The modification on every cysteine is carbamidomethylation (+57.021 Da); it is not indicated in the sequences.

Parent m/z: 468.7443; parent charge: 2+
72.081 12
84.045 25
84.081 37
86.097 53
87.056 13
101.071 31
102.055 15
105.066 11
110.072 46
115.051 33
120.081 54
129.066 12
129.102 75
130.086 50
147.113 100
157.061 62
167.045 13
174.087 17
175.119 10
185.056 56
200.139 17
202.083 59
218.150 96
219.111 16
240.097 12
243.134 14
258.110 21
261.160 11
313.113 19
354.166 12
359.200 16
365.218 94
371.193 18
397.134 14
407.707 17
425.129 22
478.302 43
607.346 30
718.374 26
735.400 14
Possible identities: {"SNQELFAK": 0.99}
Molecular formula: C41H65N11O14; Precursor error: +3.0 ppm; Matched intensity: 80%; Backbone bonds with an ion: 6 of 7; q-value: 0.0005; Neutral mass: 935.474 Da; Order taken from the database: S1-N2
Peaks accounted for:
| m/z | ion |
|---|---|
| 84.045 | imm. E-H2O |
| 84.081 | imm. K-NH3 |
| 86.097 | imm. L/I |
| 87.056 | imm. N |
| 101.071 | imm. Q |
| 102.055 | imm. E |
| 120.081 | imm. F |
| 129.102 | y1-H2O |
| 130.086 | y1-NH3 |
| 147.113 | y1 |
| 174.087 | a2 |
| 185.056 | b2-NH3 |
| 200.139 | y2-H2O |
| 202.083 | b2 |
| 218.150 | y2 |
| 219.111 | int. FA |
| 240.097 | int. QE-H2O |
| 243.134 | int. EL |
| 258.110 | int. QE |
| 261.160 | int. LF |
| 313.113 | b3-NH3 |
| 359.200 | y6-H2O²⁺ |
| 365.218 | y3 |
| 371.193 | int. QEL |
| 478.302 | y4 |
| 607.346 | y5 |
| 718.374 | y6-NH3 |
| 735.400 | y6 |

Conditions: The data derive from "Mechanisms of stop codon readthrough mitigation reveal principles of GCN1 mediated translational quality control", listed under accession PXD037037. Organisms in this study: Caenorhabditis elegans and Homo sapiens. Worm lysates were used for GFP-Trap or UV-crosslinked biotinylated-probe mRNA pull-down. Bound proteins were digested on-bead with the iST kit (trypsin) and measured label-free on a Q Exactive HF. The protease used was trypsin. Run on Q Exactive HF, fragmented with HCD.